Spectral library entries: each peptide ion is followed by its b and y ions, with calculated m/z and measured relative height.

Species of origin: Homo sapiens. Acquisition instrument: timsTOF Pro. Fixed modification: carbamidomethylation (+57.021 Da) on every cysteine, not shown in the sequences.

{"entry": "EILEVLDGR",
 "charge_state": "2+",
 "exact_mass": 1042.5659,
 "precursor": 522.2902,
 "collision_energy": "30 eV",
 "peak_mz": [356.2180, 460.2514, 485.2606, 559.3198, 688.3624, 801.4465],
 "rel": [43.7, 100.0, 65.0, 53.3, 69.5, 44.7],
 "ion": ["b3+", "y4+", "b4+", "y5+", "y6+", "y7+"]}

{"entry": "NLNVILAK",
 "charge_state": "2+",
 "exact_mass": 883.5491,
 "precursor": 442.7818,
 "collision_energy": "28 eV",
 "peak_mz": [331.2340, 342.1772, 441.2456, 444.3181, 543.3865, 657.4294, 770.5134],
 "rel": [100.0, 19.5, 42.0, 26.9, 31.9, 47.9, 21.4],
 "ion": ["y3+", "b3+", "b4+", "y4+", "y5+", "y6+", "y7+"]}

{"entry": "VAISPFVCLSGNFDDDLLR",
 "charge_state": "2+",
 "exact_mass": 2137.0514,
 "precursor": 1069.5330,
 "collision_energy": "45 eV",
 "peak_mz": [615.3501, 874.4492, 987.5332, 1064.5007, 1151.5327, 1264.6168, 1507.7250],
 "rel": [100.0, 79.4, 39.7, 28.1, 43.8, 68.5, 51.4],
 "ion": ["b6+", "b8+", "b9+", "y9+", "y10+", "y11+", "b14+"]}

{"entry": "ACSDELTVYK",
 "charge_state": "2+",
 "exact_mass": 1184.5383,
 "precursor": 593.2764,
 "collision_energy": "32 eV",
 "peak_mz": [310.1761, 409.2445, 510.2922, 563.1766, 623.3763, 752.4189, 867.4458, 954.4778],
 "rel": [55.6, 60.9, 44.4, 39.1, 37.1, 41.7, 27.8, 100.0],
 "ion": ["y2+", "y3+", "y4+", "b5+", "y5+", "y6+", "y7+", "y8+"]}

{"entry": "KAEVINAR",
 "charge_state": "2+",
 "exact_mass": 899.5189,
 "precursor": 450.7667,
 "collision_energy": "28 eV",
 "peak_mz": [329.1819, 360.1990, 473.2831, 541.3344, 572.3515, 701.3940, 726.4145, 772.4312],
 "rel": [74.4, 100.0, 31.0, 59.7, 45.0, 86.0, 45.0, 79.1],
 "ion": ["b3+", "y3+", "y4+", "b5+", "y5+", "y6+", "b7+", "y7+"]}

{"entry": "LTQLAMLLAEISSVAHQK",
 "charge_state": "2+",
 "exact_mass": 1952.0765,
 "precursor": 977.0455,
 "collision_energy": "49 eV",
 "peak_mz": [343.1976, 412.2303, 456.2816, 483.2674, 527.3188, 582.3358, 658.3593, 669.3679, 756.3999, 771.4433, 869.4839, 884.5274, 955.5645, 998.5266, 1069.5636, 1084.6071, 1182.6477, 1295.7318, 1426.7722, 1497.8093, 1541.8607],
 "rel": [69.7, 61.8, 78.2, 36.1, 100.0, 28.6, 84.5, 47.5, 30.7, 21.9, 3.8, 25.2, 24.8, 30.2, 94.5, 20.2, 35.3, 19.8, 22.3, 25.2, 30.7],
 "ion": ["b3+", "y3+", "b4+", "y4+", "b5+", "y5+", "b6+", "y6+", "y7+", "b7+", "y8+", "b8+", "b9+", "y9+", "y10+", "b10+", "y11+", "y12+", "y13+", "y14+", "b15+"]}

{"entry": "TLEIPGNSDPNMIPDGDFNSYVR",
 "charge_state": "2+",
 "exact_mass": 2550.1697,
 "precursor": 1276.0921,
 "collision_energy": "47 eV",
 "peak_mz": [437.2507, 457.2657, 638.3256, 927.4418, 957.4424, 1169.5222, 1269.5780, 1382.6620, 1624.7424],
 "rel": [73.1, 100.0, 45.4, 55.6, 88.9, 65.7, 32.4, 31.5, 27.8],
 "ion": ["y3+", "b4+", "y5+", "b9+", "y8+", "y10+", "b12+", "b13+", "y14+"]}

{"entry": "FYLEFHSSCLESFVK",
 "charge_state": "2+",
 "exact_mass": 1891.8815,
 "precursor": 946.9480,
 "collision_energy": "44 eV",
 "peak_mz": [311.1390, 393.2496, 424.2231, 480.2816, 553.2657, 700.3341, 722.4083, 837.3930, 924.4250, 969.4710, 1011.4570, 1056.5031, 1171.4877, 1193.5619, 1284.5718, 1413.6144, 1500.6464, 1647.7148],
 "rel": [100.0, 57.0, 43.7, 25.2, 63.7, 87.4, 44.4, 40.0, 28.9, 80.0, 60.0, 34.8, 23.7, 74.1, 36.3, 27.4, 41.5, 34.8],
 "ion": ["b2+", "y3+", "b3+", "y4+", "b4+", "b5+", "y6+", "b6+", "b7+", "y8+", "b8+", "y9+", "b9+", "y10+", "b10+", "b11+", "b12+", "b13+"]}

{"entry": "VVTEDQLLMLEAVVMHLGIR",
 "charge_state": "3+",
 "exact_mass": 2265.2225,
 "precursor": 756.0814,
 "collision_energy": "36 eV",
 "peak_mz": [429.2344, 458.3085, 595.3674, 619.3579, 672.3199, 684.8782, 726.4080, 741.4202, 797.9622, 825.4764, 861.9915, 919.5050, 924.5447, 995.5819, 1034.5502, 1046.5627, 1124.6245, 1237.7085, 1368.7490],
 "rel": [61.5, 74.1, 100.0, 56.3, 55.6, 70.4, 46.7, 73.3, 68.2, 23.7, 77.8, 70.4, 37.8, 51.1, 92.6, 68.9, 91.1, 7.4, 22.2],
 "ion": ["b4+", "y4+", "y5+", "y11++", "b6+", "y12++", "y6+", "y13++", "y14++", "y7+", "y15++", "y16++", "y8+", "y9+", "y18++", "b19++", "y10+", "y11+", "y12+"]}

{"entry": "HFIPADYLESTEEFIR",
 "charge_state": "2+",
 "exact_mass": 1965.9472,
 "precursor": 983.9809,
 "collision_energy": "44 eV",
 "peak_mz": [285.1346, 398.2187, 564.3140, 681.3355, 881.4363, 1286.6263, 1401.6532, 1569.7432],
 "rel": [86.0, 100.0, 81.6, 30.9, 62.5, 55.1, 37.5, 64.7],
 "ion": ["b2+", "b3+", "y4+", "b6+", "y7+", "y10+", "y11+", "y13+"]}

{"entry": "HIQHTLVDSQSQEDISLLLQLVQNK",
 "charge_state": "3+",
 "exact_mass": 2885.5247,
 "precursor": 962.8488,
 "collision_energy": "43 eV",
 "peak_mz": [729.4254, 730.3995, 752.3630, 809.8764, 829.4679, 842.5094, 866.4185, 909.9345, 944.4948, 955.5935, 966.4765, 1155.7096, 1249.6661, 1268.7937],
 "rel": [48.4, 85.2, 68.0, 82.8, 32.8, 40.6, 63.3, 78.9, 60.9, 17.2, 79.7, 26.6, 100.0, 61.7],
 "ion": ["y6+", "b6+", "b13++", "b14++", "b7+", "y7+", "b15++", "b16++", "b8+", "y8+", "b17++", "y10+", "b22++", "y11+"]}

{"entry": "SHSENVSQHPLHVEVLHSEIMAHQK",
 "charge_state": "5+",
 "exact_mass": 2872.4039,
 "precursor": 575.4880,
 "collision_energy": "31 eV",
 "peak_mz": [441.1729, 503.7205, 540.7664, 555.2158, 614.3079, 654.2842, 727.3920, 741.3162, 791.3738, 856.4346, 897.4501, 943.4666, 1006.4337, 1080.5255],
 "rel": [19.9, 79.4, 57.5, 34.3, 71.9, 45.2, 51.4, 100.0, 58.9, 50.7, 46.6, 15.1, 27.4, 45.2],
 "ion": ["b4+", "b9++", "y9++", "b5+", "y5+", "b6+", "y6+", "b7+", "b14++", "y7+", "b16++", "y8+", "b9+", "y9+"]}